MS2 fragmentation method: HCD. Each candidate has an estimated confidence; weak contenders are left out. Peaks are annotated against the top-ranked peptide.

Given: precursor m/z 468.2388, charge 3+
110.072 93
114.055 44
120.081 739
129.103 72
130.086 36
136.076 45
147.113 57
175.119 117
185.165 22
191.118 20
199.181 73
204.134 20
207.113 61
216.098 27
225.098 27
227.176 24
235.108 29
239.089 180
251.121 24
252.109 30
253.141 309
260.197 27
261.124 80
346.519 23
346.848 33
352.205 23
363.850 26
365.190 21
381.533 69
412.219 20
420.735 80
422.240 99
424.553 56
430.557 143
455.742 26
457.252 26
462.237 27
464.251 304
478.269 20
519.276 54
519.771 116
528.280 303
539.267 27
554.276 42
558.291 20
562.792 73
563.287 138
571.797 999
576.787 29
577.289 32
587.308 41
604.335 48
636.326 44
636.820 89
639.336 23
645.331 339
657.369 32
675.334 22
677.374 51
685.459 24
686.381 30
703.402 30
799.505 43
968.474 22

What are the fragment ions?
[(175.119, "y1 +R"), (604.335, "y5"), (703.402, "y6 +V"), (352.205, "y6^2"), (420.735, "y7^2 +H"), (464.251, "y8^2 +S"), (528.280, "y9^2 +Q"), (571.797, "y10^2 +S"), (381.533, "y10^3"), (645.331, "y11^2 +F"), (430.557, "y11^3"), (114.055, "b1 +(+42.01)-A"), (261.124, "b2 +F"), (587.308, "y5-17"), (686.381, "y6-17"), (412.219, "y7-17^2"), (455.742, "y8-17^2"), (519.276, "y9-18^2"), (519.771, "y9-17^2"), (562.792, "y10-18^2"), (563.287, "y10-17^2"), (636.326, "y11-18^2"), (636.820, "y11-17^2"), (462.237, "prec-18^3"), (207.113, "internal FS-28"), (216.098, "internal SQ"), (225.098, "internal SH"), (235.108, "internal FS"), (110.072, "immonium H"), (120.081, "immonium F")]

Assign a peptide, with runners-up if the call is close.
(+42.01)-AFSQSHVMAARR (firm)